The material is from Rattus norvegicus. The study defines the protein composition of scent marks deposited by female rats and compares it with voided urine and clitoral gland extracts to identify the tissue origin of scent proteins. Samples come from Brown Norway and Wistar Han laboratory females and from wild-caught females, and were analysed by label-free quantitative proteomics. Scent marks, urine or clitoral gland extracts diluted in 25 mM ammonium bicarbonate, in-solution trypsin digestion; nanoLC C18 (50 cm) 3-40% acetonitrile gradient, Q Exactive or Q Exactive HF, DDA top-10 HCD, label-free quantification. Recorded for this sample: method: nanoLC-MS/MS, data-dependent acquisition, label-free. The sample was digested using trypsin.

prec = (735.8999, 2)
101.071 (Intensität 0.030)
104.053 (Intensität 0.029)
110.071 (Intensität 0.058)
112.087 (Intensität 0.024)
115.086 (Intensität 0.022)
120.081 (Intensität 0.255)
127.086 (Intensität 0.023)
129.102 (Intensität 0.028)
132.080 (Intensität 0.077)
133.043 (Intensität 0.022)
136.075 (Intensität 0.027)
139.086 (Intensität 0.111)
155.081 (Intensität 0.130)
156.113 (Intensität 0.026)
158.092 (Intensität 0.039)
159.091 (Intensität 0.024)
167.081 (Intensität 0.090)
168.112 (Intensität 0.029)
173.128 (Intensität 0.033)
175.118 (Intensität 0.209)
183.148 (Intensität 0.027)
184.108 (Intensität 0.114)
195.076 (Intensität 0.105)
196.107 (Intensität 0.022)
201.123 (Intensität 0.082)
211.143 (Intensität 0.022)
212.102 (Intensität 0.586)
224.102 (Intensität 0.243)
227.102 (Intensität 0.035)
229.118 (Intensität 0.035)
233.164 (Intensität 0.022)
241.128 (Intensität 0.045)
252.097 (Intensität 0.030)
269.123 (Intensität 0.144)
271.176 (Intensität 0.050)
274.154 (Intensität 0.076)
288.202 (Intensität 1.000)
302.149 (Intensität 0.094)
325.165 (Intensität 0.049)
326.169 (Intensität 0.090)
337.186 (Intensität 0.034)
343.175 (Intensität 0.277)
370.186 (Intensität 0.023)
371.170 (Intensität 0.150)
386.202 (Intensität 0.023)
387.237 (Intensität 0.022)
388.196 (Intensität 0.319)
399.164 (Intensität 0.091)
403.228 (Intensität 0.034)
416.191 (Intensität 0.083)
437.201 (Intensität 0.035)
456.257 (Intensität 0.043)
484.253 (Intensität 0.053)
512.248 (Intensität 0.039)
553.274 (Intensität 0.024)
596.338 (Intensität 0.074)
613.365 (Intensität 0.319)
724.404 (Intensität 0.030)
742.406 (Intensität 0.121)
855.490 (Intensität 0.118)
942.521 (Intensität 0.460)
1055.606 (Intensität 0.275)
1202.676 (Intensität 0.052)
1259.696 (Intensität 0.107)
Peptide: [Carbamidomethyl]-GPGFLSIEPLDLR
Match confidence: 50%
What each peak is: 175.118: y1+ | 288.202: y2+ | 403.228: y3+ | 613.365: y5+ | 742.406: y6+ | 855.490: y7+ | 942.521: y8+ | 1055.606: y9+ | 1202.676: y10+ | 1259.696: y11+ | 212.102: b2+ | 269.123: b3+ | 416.191: b4+ | 158.092: y1-NH3+ | 271.176: y2-NH3+ | 386.202: y3-NH3+ | 596.338: y5-NH3+ | 184.108: a2+ | 241.128: a3+ | 388.196: a4+ | 127.086: PG-CO internal | 155.081: PG internal | 173.128: LS-CO internal | 183.148: PL-CO internal | 201.123: LS internal | 211.143: PL internal | 227.102: EP internal | 229.118: LD internal | 302.149: PGF internal | 326.169: PLD internal | 112.087: imm. R-NH3 | 120.081: imm. F